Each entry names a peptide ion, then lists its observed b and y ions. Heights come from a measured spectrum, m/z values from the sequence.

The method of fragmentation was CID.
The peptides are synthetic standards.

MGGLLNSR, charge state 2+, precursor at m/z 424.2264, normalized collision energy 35
175.119,"0.024" <y1>
189.069,"0.137" <b2>
245.143,"0.007" <y4(2+)>
246.091,"0.164" <b3>
262.151,"0.105" <y2>
301.685,"0.022" <y5(2+)>
330.195,"0.057" <y6(2+)>
358.706,"0.029" <y7(2+)>
359.175,"0.372" <b4>
376.194,"0.475" <y3>
472.259,"0.197" <b5>
489.278,"1.000" <y4>
586.302,"0.032" <b6>
602.362,"0.092" <y5>
659.383,"0.385" <y6>
673.334,"0.011" <b7>
716.405,"0.704" <y7>

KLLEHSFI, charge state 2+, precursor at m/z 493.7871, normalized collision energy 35
242.186,"0.032" <b2>
252.134,"0.001" <y4(2+)>
279.170,"0.128" <y2>
311.190,"0.023" <b5(2+)>
354.706,"0.068" <b6(2+)>
355.270,"0.067" <b3>
366.202,"0.035" <y3>
373.198,"0.007" <y6(2+)>
428.240,"1.000" <b7(2+)>
429.740,"0.032" <y7(2+)>
503.261,"0.082" <y4>
621.372,"0.228" <b5>
632.304,"0.091" <y5>
708.404,"0.213" <b6>
745.388,"0.194" <y6>
855.472,"0.100" <b7>
858.472,"0.220" <y7>

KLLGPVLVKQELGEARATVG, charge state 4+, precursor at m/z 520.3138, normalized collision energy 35
175.108,"0.033" <y2>
178.139,"0.001" <b3(2+)>
242.186,"0.005" <b2>
252.150,"0.001" <y5(2+)>
255.176,"0.001" <b5(2+)>
276.155,"0.019" <y3>
287.669,"0.003" <y6(2+)>
304.710,"0.008" <b6(2+)>
316.892,"0.001" <b9(3+)>
347.193,"0.014" <y4>
352.190,"0.014" <y7(2+)>
355.270,"0.007" <b3>
359.578,"0.002" <b10(3+)>
361.252,"0.019" <b7(2+)>
380.701,"0.058" <y8(2+)>
402.592,"0.015" <b11(3+)>
410.786,"0.019" <b8(2+)>
412.292,"0.006" <b4>
420.230,"0.003" <y12(3+)>
437.243,"0.013" <y9(2+)>
440.287,"0.054" <b12(3+)>
453.253,"0.019" <y13(3+)>
459.294,"0.066" <b13(3+)>
474.834,"0.013" <b9(2+)>
490.947,"0.014" <y14(3+)>
501.764,"0.075" <y10(2+)>
502.308,"0.154" <b14(3+)>
503.294,"1.000" <y5>
509.345,"0.013" <b5>
525.987,"0.006" <b15(3+)>
556.321,"0.012" <y16(3+)>
565.794,"0.004" <y11(2+)>
574.331,"0.069" <y6>
575.328,"0.022" <y17(3+)>
578.021,"0.070" <b16(3+)>
601.700,"0.068" <b17(3+)>
603.384,"0.116" <b11(2+)>
608.413,"0.020" <b6>
613.023,"0.007" <y18(3+)>
629.841,"0.295" <y12(2+)>
650.718,"0.024" <y19(3+)>
659.926,"0.181" <b12(2+)>
668.405,"0.011" <b19(3+)>
679.375,"0.016" <y13(2+)>
688.437,"0.056" <b13(2+)>
703.373,"0.023" <y7>
721.497,"0.013" <b7>
735.917,"0.025" <y14(2+)>
752.958,"0.028" <b14(2+)>
760.395,"0.061" <y8>
785.452,"0.004" <y15(2+)>
788.477,"0.002" <b15(2+)>
820.565,"0.012" <b8>
862.489,"0.001" <y17(2+)>
866.528,"0.001" <b16(2+)>
873.479,"0.001" <y9>
919.031,"0.001" <y18(2+)>
948.660,"0.001" <b9>
952.570,"0.002" <b18(2+)>
1002.521,"0.001" <y10>

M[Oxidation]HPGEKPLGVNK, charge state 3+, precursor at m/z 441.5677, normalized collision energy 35
131.081,"0.001" <y2(2+)>
143.054,"0.001" <b2(2+)>
147.113,"0.006" <y1>
209.126,"0.001" <y4(2+)>
220.092,"0.001" <b4(2+)>
261.156,"0.012" <y2>
285.102,"0.161" <b2>
314.195,"0.219" <y6(2+)>
348.660,"0.015" <b6(2+)>
360.224,"0.004" <y3>
378.242,"0.011" <y7(2+)>
382.154,"0.006" <b3>
397.187,"0.017" <b7(2+)>
417.246,"0.070" <y4>
453.729,"0.024" <b8(2+)>
471.274,"0.017" <y9(2+)>
482.239,"0.009" <b9(2+)>
519.801,"1.000" <y10(2+)>
530.330,"0.029" <y5>
531.774,"0.034" <b10(2+)>
568.218,"0.069" <b5>
588.330,"0.044" <y11(2+)>
588.795,"0.044" <b11(2+)>
627.382,"0.113" <y6>
696.313,"0.071" <b6>
755.477,"0.004" <y7>
793.366,"0.001" <b7>
884.520,"0.002" <y8>
906.450,"0.001" <b8>
941.541,"0.003" <y9>
963.472,"0.001" <b9>
1062.540,"0.001" <b10>

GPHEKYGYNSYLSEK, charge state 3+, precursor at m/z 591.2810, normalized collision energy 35
182.097,"0.001" <y3(2+)>
238.639,"0.005" <y4(2+)>
275.143,"0.031" <b5(2+)>
276.155,"0.042" <y2>
292.140,"0.099" <b3>
320.171,"0.009" <y5(2+)>
356.674,"0.050" <b6(2+)>
363.187,"0.171" <y3>
385.185,"0.037" <b7(2+)>
420.709,"0.017" <y7(2+)>
421.183,"0.084" <b4>
466.717,"0.162" <b8(2+)>
476.271,"0.238" <y4>
502.240,"0.026" <y8(2+)>
523.738,"0.081" <b9(2+)>
549.278,"0.105" <b5>
567.254,"0.080" <b10(2+)>
612.283,"0.039" <y10(2+)>
639.335,"0.290" <y5>
648.786,"0.082" <b11(2+)>
676.330,"0.225" <y11(2+)>
705.328,"0.134" <b12(2+)>
712.341,"0.071" <b6>
726.367,"0.512" <y6>
740.851,"0.802" <y12(2+)>
748.844,"0.068" <b13(2+)>
769.363,"0.078" <b7>
809.381,"1.000" <y13(2+)>
813.365,"0.210" <b14(2+)>
840.410,"0.360" <y7>
932.426,"0.097" <b8>
1003.473,"0.052" <y8>
1046.469,"0.022" <b9>
1060.495,"0.091" <y9>
1133.501,"0.008" <b10>
1223.558,"0.080" <y10>
1296.564,"0.006" <b11>
1351.653,"0.025" <y11>
1409.648,"0.004" <b12>
1480.695,"0.001" <y12>
1496.680,"0.001" <b13>

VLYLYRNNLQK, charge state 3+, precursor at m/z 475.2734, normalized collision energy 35
147.113,"0.002" <y1>
213.160,"0.110" <b2>
275.171,"0.003" <y2>
308.674,"0.001" <y5(2+)>
376.223,"0.020" <b3>
386.725,"0.004" <y6(2+)>
388.255,"0.001" <y3>
404.739,"0.015" <b6(2+)>
461.761,"0.001" <b7(2+)>
468.257,"0.035" <y7(2+)>
489.307,"0.008" <b4>
502.298,"0.001" <y4>
518.782,"0.002" <b8(2+)>
524.799,"0.097" <y8(2+)>
606.330,"1.000" <y9(2+)>
616.341,"0.003" <y5>
652.370,"0.001" <b5>
662.872,"0.150" <y10(2+)>

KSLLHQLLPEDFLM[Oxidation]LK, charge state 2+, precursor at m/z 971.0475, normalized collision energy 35
329.218,"0.009" <b3>
407.232,"0.044" <y3>
442.302,"0.041" <b4>
467.298,"0.004" <b8(2+)>
504.757,"0.009" <y8(2+)>
520.316,"0.030" <y4>
561.299,"0.042" <y9(2+)>
579.361,"0.165" <b5>
580.345,"0.042" <b10(2+)>
667.385,"0.338" <y5>
681.870,"0.003" <y11(2+)>
707.420,"0.118" <b6>
711.393,"0.018" <b12(2+)>
750.400,"0.107" <y12(2+)>
767.935,"0.040" <b13(2+)>
782.412,"0.086" <y6>
806.942,"0.057" <y13(2+)>
820.504,"0.288" <b7>
841.453,"0.245" <b14(2+)>
863.484,"0.069" <y14(2+)>
897.995,"0.434" <b15(2+)>
907.000,"0.449" <y15(2+)>
911.454,"0.026" <y7>
933.588,"1.000" <b8>
1008.507,"0.874" <y8>
1030.641,"0.015" <b9>
1121.591,"0.320" <y9>
1159.683,"0.070" <b10>
1234.675,"0.242" <y10>
1274.710,"0.335" <b11>
1362.734,"0.114" <y11>
1421.779,"0.047" <b12>
1499.793,"0.167" <y12>
1534.863,"0.069" <b13>
1612.877,"0.025" <y13>
1681.898,"0.024" <b14>
1725.961,"0.003" <y14>
1794.982,"0.002" <b15>
1812.993,"0.004" <y15>